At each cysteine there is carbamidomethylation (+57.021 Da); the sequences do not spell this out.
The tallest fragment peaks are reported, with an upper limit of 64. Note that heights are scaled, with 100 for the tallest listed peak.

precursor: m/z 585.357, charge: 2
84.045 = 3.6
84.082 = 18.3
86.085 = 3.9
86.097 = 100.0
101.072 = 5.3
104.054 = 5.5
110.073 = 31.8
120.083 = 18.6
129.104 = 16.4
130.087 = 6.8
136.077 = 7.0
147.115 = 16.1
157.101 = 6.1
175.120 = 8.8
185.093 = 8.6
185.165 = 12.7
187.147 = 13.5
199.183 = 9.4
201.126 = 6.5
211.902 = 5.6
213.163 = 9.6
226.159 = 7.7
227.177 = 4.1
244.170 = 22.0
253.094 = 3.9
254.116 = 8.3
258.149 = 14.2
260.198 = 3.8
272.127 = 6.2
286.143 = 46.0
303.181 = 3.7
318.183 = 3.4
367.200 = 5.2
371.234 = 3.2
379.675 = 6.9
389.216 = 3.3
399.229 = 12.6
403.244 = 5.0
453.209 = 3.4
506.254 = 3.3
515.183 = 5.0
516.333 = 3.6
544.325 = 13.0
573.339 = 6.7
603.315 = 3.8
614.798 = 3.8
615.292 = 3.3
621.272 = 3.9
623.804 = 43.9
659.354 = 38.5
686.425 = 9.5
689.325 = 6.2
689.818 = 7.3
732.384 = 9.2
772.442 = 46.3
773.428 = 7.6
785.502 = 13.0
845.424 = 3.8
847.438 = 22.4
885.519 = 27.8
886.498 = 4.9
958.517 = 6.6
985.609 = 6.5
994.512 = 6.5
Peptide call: SPSIVIALAGNK
ID confidence: very likely
Elemental formula: C52H92N14O16
Intensity explained: 30%
Measured neutral mass: 1168.699 Da
Termini: one end was not made by the enzyme
Order taken from the database: S1-P2, A7-L8, G10-N11
Peak annotations:
84.082 Imm-K-NH3
86.097 Imm-L/I
129.104 y1-H2O
130.087 y1-NH3
147.115 y1
157.101 a2
185.093 b2
254.116 b3-H2O
272.127 b3
318.183 y3
367.200 b4-H2O
389.216 y4
573.339 y6
686.425 y7
785.502 y8
985.609 y10

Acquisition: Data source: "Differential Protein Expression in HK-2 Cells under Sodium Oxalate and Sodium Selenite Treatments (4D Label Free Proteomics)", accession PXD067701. Sample species: Homo sapiens. The sample: strain: HK-2; material: cells. Peptides were produced with trypsin as the protease. Spectra were recorded on Q Exactive using HCD fragmentation.